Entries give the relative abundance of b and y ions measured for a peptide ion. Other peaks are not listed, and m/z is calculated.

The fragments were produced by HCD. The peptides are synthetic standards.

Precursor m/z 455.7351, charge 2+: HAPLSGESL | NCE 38
110.071;0.30 [imm(H)] | 132.102;0.65 [y1] | 209.103;1.00 [b2] | 210.124;0.01 [b4++] | 219.134;0.60 [y2] | 306.156;0.03 [b3] | 419.240;0.15 [b4] | 506.272;0.05 [b5] | 563.294;0.18 [b6] | 692.336;0.14 [b7] |
779.368;0.02 [b8]

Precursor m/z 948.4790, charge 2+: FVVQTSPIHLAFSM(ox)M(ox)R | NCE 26
247.144;0.54 [b2] | 346.213;0.24 [b3] | 474.271;0.26 [b4] | 556.222;0.21 [y4] | 575.319;0.09 [b5] | 617.807;0.28 [y10++] | 662.351;0.13 [b6] | 703.290;0.13 [y5] | 711.847;0.16 [y12++] | 774.327;0.46 [y6] |
775.876;0.39 [y13++] | 825.411;0.97 [y14++] | 887.411;0.42 [y7] | 1009.547;0.17 [b9] | 1024.470;0.36 [y8] | 1122.631;0.31 [b10] | 1193.668;0.15 [b11] | 1234.607;1.00 [y10] | 1321.639;0.32 [y11] | 1422.687;0.13 [y12]

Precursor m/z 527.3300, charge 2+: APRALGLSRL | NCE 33
132.102;0.39 [y1] | 169.097;0.11 [b2] | 325.198;0.19 [b3] | 375.235;0.10 [y3] | 396.235;0.12 [b4] | 443.285;0.32 [y8++] | 461.783;0.99 [b9++] | 488.319;0.08 [y4] | 491.811;0.19 [y9++] | 509.319;0.21 [b5] |
545.341;0.43 [y5] | 566.341;0.23 [b6] | 658.425;0.28 [y6] | 679.425;1.00 [b7] | 729.462;0.79 [y7] | 766.457;0.29 [b8]

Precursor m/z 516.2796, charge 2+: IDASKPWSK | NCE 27
147.113;0.15 [y1] | 229.118;0.68 [b2] | 234.145;0.10 [y2] | 300.155;0.15 [b3] | 366.706;0.04 [y6++] | 387.187;0.07 [b4] | 402.224;0.78 [y7++] | 459.738;1.00 [y8++] | 515.282;0.05 [b5] | 517.277;0.51 [y4] |
645.372;0.17 [y5] | 732.404;0.35 [y6] | 798.414;0.05 [b7] | 803.441;0.88 [y7] | 885.446;0.09 [b8] | 918.468;0.88 [y8]

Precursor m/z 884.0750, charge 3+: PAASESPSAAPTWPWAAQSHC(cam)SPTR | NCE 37
169.097;0.54 [b2] | 175.119;0.20 [y1] | 240.134;0.39 [b3] | 327.166;0.43 [b4] | 373.219;0.06 [y3] | 456.209;0.14 [b5] | 460.251;0.07 [y4] | 543.241;0.19 [b6] | 557.757;0.06 [y10++] | 620.282;0.18 [y5] |
640.294;0.04 [b7] | 699.323;0.25 [y12++] | 727.326;0.06 [b8] | 757.341;0.19 [y6] | 792.362;0.06 [y13++] | 798.363;0.14 [b9] | 844.373;0.28 [y7] | 869.400;0.20 [b10] | 972.432;0.21 [y8] | 1043.469;0.40 [y9] |
1067.500;0.08 [b12] | 1114.506;0.36 [y10] | 1300.585;0.19 [y11] | 1397.638;1.00 [y12] | 1781.818;0.12 [y15]

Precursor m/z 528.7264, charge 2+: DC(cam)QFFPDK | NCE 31
147.113;0.13 [y1] | 262.140;0.12 [y2] | 276.065;0.27 [b2] | 359.193;1.00 [y3] | 391.198;0.01 [y6++] | 404.123;0.17 [b3] | 471.213;0.03 [y7++] | 506.261;0.29 [y4] | 551.192;0.11 [b4] | 653.329;0.24 [y5] |
698.260;0.01 [b5] | 781.388;0.20 [y6]

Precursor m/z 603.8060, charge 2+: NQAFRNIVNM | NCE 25
150.058;0.19 [y1] | 243.109;0.48 [b2] | 264.101;0.99 [y2] | 314.146;0.18 [b3] | 363.170;0.14 [y3] | 366.183;0.08 [b6++] | 422.725;0.37 [b7++] | 461.214;0.03 [b4] | 472.259;0.19 [b8++] | 529.281;0.20 [b9++] |
590.297;0.01 [y5] | 617.315;0.05 [b5] | 731.358;0.10 [b6] | 746.398;0.07 [y6] | 844.442;0.38 [b7] | 893.466;0.21 [y7] | 943.511;1.00 [b8] | 964.503;0.49 [y8] | 1057.554;0.09 [b9]